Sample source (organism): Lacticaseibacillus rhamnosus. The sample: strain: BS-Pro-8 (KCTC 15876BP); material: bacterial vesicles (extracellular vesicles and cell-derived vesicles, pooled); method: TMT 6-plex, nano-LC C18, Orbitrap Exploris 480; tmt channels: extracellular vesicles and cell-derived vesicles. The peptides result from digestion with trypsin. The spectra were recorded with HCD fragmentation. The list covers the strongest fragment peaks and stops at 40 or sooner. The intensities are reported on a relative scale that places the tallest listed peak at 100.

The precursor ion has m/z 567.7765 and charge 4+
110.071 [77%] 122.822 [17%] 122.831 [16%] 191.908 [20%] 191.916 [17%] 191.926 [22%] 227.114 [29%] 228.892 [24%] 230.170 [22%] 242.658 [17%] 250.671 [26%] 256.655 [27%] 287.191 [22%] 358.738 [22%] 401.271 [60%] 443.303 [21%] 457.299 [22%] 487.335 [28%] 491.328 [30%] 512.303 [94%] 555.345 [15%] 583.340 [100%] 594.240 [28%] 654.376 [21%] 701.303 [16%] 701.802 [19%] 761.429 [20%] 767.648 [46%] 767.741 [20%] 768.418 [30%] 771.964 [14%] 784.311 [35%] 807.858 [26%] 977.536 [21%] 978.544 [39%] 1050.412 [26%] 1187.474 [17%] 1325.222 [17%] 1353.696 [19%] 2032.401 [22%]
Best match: [TMT6plex]-GPQAANVTIHHEPDTEDHA
Reliability: almost certain
Formula: C93[13C]4H147N28[15N]O34; Monoisotopic mass: 2267.0770 Da; Matched intensity: 49%; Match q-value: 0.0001; From protein: Cold shock domain-containing protein (BWR10_06150, A0A2A5L9A2); Protein positions: 56-74; Protein's organism: Lacticaseibacillus rhamnosus
Peak annotations:
110.071 [77%](imm H) 122.822 [17%](?) 122.831 [16%](?) 191.908 [20%](?) 191.916 [17%](?) 191.926 [22%](?) 227.114 [29%](y2+) 228.892 [24%](?) 230.170 [22%](cleaved tag) 242.658 [17%](?) 250.671 [26%](?) 256.655 [27%](?) 287.191 [22%](b1+) 358.738 [22%](?) 401.271 [60%](?) 443.303 [21%](?) 457.299 [22%](?) 487.335 [28%](?) 491.328 [30%](?) 512.303 [94%](b3+) 555.345 [15%](a4+) 583.340 [100%](b4+) 594.240 [28%](y10++) 654.376 [21%](b5+) 701.303 [16%](y12++) 701.802 [19%](y12++ iso1) 761.429 [20%](?) 767.648 [46%](?) 767.741 [20%](?) 768.418 [30%](b6+) 771.964 [14%](?) 784.311 [35%](y7+) 807.858 [26%](y14++) 977.536 [21%](?) 978.544 [39%](?) 1050.412 [26%](y9+) 1187.474 [17%](y10+) 1325.222 [17%](?) 1353.696 [19%](?) 2032.401 [22%](?)